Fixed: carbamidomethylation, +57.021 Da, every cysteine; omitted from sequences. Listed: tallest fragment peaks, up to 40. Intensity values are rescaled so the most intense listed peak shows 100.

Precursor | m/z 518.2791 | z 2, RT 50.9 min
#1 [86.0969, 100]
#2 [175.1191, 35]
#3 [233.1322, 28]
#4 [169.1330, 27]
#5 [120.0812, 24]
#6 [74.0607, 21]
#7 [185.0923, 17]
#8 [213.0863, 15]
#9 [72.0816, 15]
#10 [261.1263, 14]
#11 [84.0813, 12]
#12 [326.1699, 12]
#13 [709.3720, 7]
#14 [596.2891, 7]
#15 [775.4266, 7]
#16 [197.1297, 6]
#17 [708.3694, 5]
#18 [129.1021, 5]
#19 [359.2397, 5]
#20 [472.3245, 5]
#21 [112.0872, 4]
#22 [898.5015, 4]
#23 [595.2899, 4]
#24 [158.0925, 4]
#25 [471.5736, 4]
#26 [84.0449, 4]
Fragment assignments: 74.0607: immonium T, 86.0969: immonium L/I, 112.0872: immonium R-NH3, 158.0925: y1-NH3, 175.1191: y1, 197.1297: b2-CH4SO, 233.1322: a2, 261.1263: b2, 359.2397: y3, 472.3245: y4, 775.4266: y7
Sequence: M[Oxidation]LTSDIALR
Certainty: 0.90
Alternatives: M[Oxidation]LTSDLALR (0.10)
Mass alone cannot separate the I and L versions.
PTMs: oxidation on M1 | Share of listed intensity explained: 59% | Bond coverage: 4 of 8 | Observed mass: 1034.544 Da | Order not shown by the fragments: M1-L2, T3-D5, A7-L8

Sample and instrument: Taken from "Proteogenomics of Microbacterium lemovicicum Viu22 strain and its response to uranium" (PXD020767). Sample species: Microbacterium sp. LEw-1055. The sample: strain: Viu22. Protein digestion was performed with trypsin. Data were collected on Q Exactive HF.